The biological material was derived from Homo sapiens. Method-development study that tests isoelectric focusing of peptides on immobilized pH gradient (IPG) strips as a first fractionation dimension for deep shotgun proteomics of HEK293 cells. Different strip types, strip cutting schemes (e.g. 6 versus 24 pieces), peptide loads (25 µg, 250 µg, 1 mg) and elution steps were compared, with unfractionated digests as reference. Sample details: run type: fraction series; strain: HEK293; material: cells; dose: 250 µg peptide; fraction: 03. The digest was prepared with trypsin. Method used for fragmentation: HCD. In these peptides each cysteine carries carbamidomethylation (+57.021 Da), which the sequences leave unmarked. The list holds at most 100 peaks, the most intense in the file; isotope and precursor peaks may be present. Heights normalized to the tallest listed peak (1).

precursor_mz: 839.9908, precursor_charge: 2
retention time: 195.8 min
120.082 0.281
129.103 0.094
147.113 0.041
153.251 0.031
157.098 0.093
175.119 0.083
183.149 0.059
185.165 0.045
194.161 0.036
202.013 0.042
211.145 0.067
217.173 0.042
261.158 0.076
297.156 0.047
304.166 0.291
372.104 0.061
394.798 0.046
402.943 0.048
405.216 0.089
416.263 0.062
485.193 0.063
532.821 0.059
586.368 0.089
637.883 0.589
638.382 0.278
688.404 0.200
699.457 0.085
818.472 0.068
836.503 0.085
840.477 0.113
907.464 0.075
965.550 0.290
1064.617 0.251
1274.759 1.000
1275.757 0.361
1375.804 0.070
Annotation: 175.119 y1 +R, 416.263 y3 +QI, 586.368 y5 +GL, 699.457 y6 +L, 836.503 y7 +H, 965.550 y8 +E, 1064.617 y9 +V, 532.821 y9^2, 1274.759 y11 +PI, 637.883 y11^2, 1375.804 y12 +T, 688.404 y12^2, 157.098 b1 +(+43.01)-I, 304.166 b2 +F, 405.216 b3 +T, 129.103 a1, 183.149 int(PI-28), 211.145 int(PI), 120.082 Imm-F, 638.382 y11^2 M+1, 1275.757 y11 M+1
Ranked matches:
1) (+43.01)-IFTPIVEHLGLQIR (99%)
Elemental formula: C78H127N21O20; Intensity explained: 84%; Protein match: RNA-binding protein PNO1 (PNO1, Q9NRX1); Neutral mass: 1677.967 Da; Order taken from the database: P4-I5, G10-L11, Q12-I13